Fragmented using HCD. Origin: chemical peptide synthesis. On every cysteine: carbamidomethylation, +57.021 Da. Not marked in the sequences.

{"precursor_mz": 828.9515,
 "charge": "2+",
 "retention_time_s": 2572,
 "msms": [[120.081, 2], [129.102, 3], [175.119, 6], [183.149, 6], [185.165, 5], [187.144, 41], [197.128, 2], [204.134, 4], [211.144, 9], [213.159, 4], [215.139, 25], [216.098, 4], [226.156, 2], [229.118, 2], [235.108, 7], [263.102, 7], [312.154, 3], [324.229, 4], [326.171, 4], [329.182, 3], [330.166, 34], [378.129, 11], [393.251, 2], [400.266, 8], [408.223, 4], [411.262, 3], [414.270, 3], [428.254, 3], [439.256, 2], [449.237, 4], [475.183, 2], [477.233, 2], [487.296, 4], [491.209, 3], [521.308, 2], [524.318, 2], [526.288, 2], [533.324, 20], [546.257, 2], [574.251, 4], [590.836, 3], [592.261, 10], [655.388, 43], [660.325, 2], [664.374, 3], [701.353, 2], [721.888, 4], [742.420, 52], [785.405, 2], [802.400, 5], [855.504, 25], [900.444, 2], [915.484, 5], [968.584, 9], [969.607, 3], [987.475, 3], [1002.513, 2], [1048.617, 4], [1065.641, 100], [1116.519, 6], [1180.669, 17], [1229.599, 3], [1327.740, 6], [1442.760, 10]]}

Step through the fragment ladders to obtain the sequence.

The precursor's neutral mass is 1655.888 Da, given m/z 828.9515 and charge 2+.

y series, C-terminal residue first, counted from water plus a proton (19.018):
y1 175.119: +156.101 = R
y3 400.266: +225.147 = perhaps K + P (order unknown)
y4 487.296: +87.030 = S
y6 655.388: +168.092 = perhaps A + P (order unknown)
y7 742.420: +87.032 = S
y8 855.504: +113.084 = L/I
y9 968.584: +113.080 = L/I
y10 1065.641: +97.057 = P
y11 1180.669: +115.028 = D
y12 1327.740: +147.071 = F
y13 1442.760: +115.020 = D
Going from the last y ion to the whole peptide (MH+): 214.14 = perhaps L/I + T (order unknown)

b-ion ladder, read starting at the N-terminus, from a single proton (1.007):
b2 215.139: +214.132 = perhaps L/I + T (order unknown)
b3 330.166: +115.027 = D
b4 477.233: +147.067 = F
b5 592.261: +115.028 = D
b7 802.400: +210.139 = perhaps L/I + P (order unknown)
b8 915.484: +113.084 = L/I
b9 1002.513: +87.029 = S

Partial sequence: [gap 214.132]DFDPLLS[gap 168.092]S[gap 225.147]R. L stands for leucine or isoleucine, which have the same mass.

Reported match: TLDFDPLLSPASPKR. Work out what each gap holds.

TL accounts for the 214.132 gap (calc. 214.132).
PA accounts for the 168.092 gap (calc. 168.090).
PK accounts for the 225.147 gap (calc. 225.148).
Total: 1655.888 Da calculated, 1655.888 Da from the precursor.

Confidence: 0.99
Fragment matches: y10 = 1065.641, y7 = 742.420, y6 = 655.388, a2 = 187.144, b3 = 330.166, b2 = 215.139, y8 = 855.504, y10^2 = 533.324, y11 = 1180.669, DFD internal = 378.129, b5 = 592.261, y13 = 1442.760, PL internal = 211.144, y9 = 968.584, y3 = 400.266, DF internal = 263.102, DF-CO internal = 235.108, y12 = 1327.740, PL-CO internal = 183.149, y1 = 175.119, b8 = 915.484, b7 = 802.400, b5-H2O = 574.251, DPL internal = 326.171, PLL internal = 324.229, y10-NH3 = 1048.617, a4 = 449.237, y13^2 = 721.888, y4 = 487.296, PLLS internal = 411.262, y12^2 = 664.374, b3-H2O = 312.154, y11^2 = 590.836, y8^2 = 428.254, b9 = 1002.513, y10-H2O^2 = 524.318, F immonium = 120.081, LD internal = 229.118, b4 = 477.233, DPLL internal = 439.256, DFDP internal = 475.183, b2-H2O = 197.128, PK internal = 226.156